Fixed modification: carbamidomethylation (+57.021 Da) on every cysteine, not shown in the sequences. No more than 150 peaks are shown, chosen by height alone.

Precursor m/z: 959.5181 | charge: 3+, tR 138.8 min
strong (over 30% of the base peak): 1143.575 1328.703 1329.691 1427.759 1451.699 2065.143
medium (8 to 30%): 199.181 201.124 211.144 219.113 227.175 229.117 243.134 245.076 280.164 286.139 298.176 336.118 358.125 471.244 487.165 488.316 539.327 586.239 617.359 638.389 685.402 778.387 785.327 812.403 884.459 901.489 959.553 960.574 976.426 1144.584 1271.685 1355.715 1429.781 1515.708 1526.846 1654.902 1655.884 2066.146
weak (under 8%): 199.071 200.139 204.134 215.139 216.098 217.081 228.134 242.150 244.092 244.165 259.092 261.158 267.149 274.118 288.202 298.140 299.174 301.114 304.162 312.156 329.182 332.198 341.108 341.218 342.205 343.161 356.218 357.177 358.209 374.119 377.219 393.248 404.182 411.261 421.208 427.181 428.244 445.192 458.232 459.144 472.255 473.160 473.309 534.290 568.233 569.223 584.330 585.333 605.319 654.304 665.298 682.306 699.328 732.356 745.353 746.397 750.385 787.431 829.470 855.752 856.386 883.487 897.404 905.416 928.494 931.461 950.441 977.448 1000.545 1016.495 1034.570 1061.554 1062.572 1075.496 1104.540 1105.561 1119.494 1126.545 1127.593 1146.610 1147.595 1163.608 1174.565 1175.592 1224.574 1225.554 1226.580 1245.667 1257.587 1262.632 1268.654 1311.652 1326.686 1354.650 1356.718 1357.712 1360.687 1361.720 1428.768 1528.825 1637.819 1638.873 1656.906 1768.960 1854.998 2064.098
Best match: LLDGGENLPLSIQVVGKPYHEETVLR [99%]
Modified residues: none
Molecular formula: C129H210N34O40
Calculated mass: 2875.5444 Da
Share of listed intensity explained: 39%
Cleavages seen: 15 of 25
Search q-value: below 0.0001
Residues whose order the peaks leave open: G4-N7, P9-L10, S11-I12, P18-H20, T23-V24, L25-R26
Peak labels:
1143.575 y9
2065.143 y18
1427.759 y12
1328.703 y11
199.181 a2
1526.846 y13
1144.584 y9+i
1654.902 y14
638.389 int PLSIQV
1271.685 y10
298.176 int PLS
2066.146 y18+i
280.164 int PLS-H2O
617.359 y5
227.175 b2
812.403 b8
286.139 int LDG
488.316 y4
342.205 b3
1854.998 y16
699.328 b7
329.182 int SIQ
244.092 int GGE
746.397 y6
682.306 b7-NH3
357.177 int ENL
341.218 int IQV
343.161 int LDGG
411.261 int LPLS
1311.652 y11-NH3
288.202 y2
301.114 int GEN
1428.768 y12+i
1126.545 y9-NH3

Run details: The sample comes from Schistosoma mansoni. Protease: trypsin.